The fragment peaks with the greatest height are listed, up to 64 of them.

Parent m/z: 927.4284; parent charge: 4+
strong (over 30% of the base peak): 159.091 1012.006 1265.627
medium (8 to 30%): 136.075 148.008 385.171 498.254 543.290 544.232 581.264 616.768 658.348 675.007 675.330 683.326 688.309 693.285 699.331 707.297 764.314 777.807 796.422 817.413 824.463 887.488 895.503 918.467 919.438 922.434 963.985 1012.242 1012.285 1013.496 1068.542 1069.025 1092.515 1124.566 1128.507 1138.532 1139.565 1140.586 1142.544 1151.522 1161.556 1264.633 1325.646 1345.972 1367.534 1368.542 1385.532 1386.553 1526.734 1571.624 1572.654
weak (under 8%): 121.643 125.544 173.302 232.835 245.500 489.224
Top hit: HWGYYPDSYDTWIPASEIEASVEDAPTPEKPR - 90%
Calculated mass: 3705.6900 Da
Error: -1.5 ppm
Explained intensity: 47%
Bonds covered: 10 of 31
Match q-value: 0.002
Taxon: Homo sapiens
Neutral mass: 3705.684 Da
Stretches of unproven order: H1-W2, G3-Y4, P6-T11, P14-A20, S21-V22, E23-D24, P26-R32
Annotated peaks: y7 824.46, y8 +A 895.50, y10 +ED 1139.57, y12 +SV 1325.65, y19(2+) 1012.01, y19(3+) 675.01, y20(2+) +I 1068.54, y30(3+) 1128.51, b4 544.23, b5 +Y 707.30, b11 1385.53, b11(2+) 693.29, b12 +W 1571.62, y17-17(2+) 919.44, b11-18 1367.53, int(PASE) 385.17, int(PASEI) 498.25, imm Y 136.08, imm W 159.09, b11-18 isotope 1368.54

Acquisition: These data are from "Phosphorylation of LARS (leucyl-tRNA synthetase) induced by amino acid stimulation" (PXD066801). Sample origin: Homo sapiens. Sample conditions: strain: HEK293T; material: cells; genotype: overexpression of FLAG-tagged LARS; extract: anti-FLAG affinity purification, in-gel digest of LARS band. Digestion protease: trypsin. Analysis was carried out on Orbitrap Eclipse.